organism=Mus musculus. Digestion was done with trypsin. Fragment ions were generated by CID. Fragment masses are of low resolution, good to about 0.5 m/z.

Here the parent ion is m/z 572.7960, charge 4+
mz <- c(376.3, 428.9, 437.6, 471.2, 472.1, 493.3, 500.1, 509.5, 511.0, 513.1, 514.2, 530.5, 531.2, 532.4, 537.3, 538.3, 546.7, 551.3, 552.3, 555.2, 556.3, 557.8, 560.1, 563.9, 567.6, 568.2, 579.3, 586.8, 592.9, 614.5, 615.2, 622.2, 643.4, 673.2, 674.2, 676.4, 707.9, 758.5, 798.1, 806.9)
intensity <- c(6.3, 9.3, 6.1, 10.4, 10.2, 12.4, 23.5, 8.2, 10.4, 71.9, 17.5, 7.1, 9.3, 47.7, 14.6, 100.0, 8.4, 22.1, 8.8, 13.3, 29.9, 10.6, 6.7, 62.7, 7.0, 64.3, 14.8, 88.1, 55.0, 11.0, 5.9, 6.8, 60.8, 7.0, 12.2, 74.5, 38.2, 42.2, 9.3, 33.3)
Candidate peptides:
* [+229.1629]-APDYPTEGAHRLEFSVNR | firm
Modifications: a TMT 6/10/11-plex tag on the N-terminus | Precursor error: +0.0 ppm | Intensity explained: 52% | Backbone bonds with an ion: 10 of 17 | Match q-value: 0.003
Explained peaks:
y6(2+)	376.3
y8(2+)	511.0
b3	513.1
b3 isotope	514.2
y14(3+)	538.3
y9(2+)	579.3
y15(3+)	592.9
y10(2+)	615.2
y5	622.2
y11(2+)	643.4
b4	676.4
y12(2+)	707.9
y13(2+)	758.5
y14-H2O(2+)	798.1
y14(2+)	806.9